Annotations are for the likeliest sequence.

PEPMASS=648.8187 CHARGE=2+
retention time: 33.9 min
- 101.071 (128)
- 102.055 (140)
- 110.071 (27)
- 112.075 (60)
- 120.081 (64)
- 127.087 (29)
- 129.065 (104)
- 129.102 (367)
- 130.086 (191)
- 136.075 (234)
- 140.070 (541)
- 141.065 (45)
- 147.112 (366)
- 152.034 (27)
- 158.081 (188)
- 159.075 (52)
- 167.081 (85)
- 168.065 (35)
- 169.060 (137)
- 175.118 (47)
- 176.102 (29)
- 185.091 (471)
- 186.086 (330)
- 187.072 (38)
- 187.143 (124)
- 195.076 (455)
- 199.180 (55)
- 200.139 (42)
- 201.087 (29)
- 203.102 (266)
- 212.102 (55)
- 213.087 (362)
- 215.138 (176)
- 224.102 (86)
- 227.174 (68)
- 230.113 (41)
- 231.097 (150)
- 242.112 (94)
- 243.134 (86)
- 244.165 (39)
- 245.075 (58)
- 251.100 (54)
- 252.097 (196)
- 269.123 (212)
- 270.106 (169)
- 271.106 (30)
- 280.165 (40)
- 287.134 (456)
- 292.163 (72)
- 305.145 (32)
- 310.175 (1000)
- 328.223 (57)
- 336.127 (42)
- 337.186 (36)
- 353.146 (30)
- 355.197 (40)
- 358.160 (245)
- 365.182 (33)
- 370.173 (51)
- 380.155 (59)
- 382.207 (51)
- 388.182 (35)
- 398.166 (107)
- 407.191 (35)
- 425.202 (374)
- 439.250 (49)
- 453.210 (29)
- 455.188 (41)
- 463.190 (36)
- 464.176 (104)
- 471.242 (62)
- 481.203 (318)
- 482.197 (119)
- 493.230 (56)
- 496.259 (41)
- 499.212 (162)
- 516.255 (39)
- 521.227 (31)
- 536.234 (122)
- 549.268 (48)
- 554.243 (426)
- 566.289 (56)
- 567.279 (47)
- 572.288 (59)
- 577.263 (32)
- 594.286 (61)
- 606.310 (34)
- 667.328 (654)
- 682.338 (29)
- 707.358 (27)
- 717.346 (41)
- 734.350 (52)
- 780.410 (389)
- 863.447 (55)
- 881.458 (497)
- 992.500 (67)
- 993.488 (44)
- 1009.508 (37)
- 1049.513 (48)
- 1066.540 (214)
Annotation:
m/z 101.07: immonium Q
m/z 102.06: a(1)
m/z 129.10: y(1)-H2O
m/z 130.09: y(1)-NH3
m/z 136.08: immonium Y
m/z 141.07: TG-H2O internal
m/z 147.11: y(1)
m/z 159.08: TG internal
m/z 186.09: GQ internal
m/z 187.14: TL-CO internal
m/z 199.18: LL-CO internal
m/z 203.10: a(2)
m/z 212.10: QT-H2O internal
m/z 213.09: b(2)-H2O
m/z 215.14: TL internal
m/z 227.17: LL internal
m/z 230.11: QT internal
m/z 231.10: b(2)
m/z 243.13: LE internal
m/z 245.08: ED internal
m/z 269.12: TGQ-H2O internal
m/z 270.11: b(3)-H2O
m/z 287.13: TGQ internal
m/z 292.16: y(2)-H2O
m/z 310.18: y(2)
m/z 328.22: TLL internal
m/z 358.16: LED internal
m/z 388.18: TGQT internal
m/z 398.17: b(4)-H2O
m/z 407.19: y(3)-H2O
m/z 425.20: y(3)
m/z 471.24: LLED internal
m/z 496.26: y(8)-H2O++
m/z 499.21: b(5)-H2O
m/z 536.23: y(4)-H2O
m/z 554.24: y(4)
m/z 667.33: y(5)
m/z 780.41: y(6)
m/z 863.45: y(7)-H2O
m/z 881.46: y(7)
m/z 1009.51: y(8)
m/z 1049.51: y(9)-NH3
m/z 1066.54: y(9)
Possible identities:
  ETGQTLLEDYK [0.99]
Elemental formula: C56H89N13O22 | Calculated mass: 1295.6245 Da | Precursor error: -1.3 ppm | Intensity explained: 65% | Backbone bonds with an ion: 9 of 10 | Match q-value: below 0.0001 | Protein: Spartin (SPART, A0A8C0S5V0) | Residues: 701-711

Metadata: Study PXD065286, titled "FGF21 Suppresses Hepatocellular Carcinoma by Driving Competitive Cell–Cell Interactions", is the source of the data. Origin (species): Canis lupus familiaris. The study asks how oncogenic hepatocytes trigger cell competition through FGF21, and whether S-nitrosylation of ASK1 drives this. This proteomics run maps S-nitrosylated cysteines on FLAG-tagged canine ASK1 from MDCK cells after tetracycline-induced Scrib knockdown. Sample conditions: strain: MDCK; material: cells; genotype: FLAG-tagged ASK1 stable expression with tetracycline-inducible Scrib shRNA; extract: biotin switch, anti-FLAG immunoprecipitation of ASK1, trypsin digest. Digestion of the proteins employed trypsin. MS used: Q Exactive.